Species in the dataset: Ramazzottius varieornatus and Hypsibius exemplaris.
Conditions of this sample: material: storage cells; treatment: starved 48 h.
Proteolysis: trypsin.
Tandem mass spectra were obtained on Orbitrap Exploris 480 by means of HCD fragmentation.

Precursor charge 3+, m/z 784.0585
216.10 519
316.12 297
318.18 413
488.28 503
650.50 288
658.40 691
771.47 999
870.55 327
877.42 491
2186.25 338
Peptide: SQSINDDYEISNNVLGLGINGK [highly likely, 90%]
Intensity explained: 77%; Protein: non-specific serine/threonine protein kinase (RvY_05590-1, A0A1D1V160); Protein positions: 71-92; Species: Ramazzottius varieornatus; Observed mass: 2349.154 Da; Residues the ladder does not order: S1-Q2, S3-N13, G16-L17, G18-I19, N20-K22
Fragment matches:
318.18  y_3
488.28  y_5
658.40  y_7
771.47  y_8
870.55  y_9
216.10  b_2
316.12  int. SNN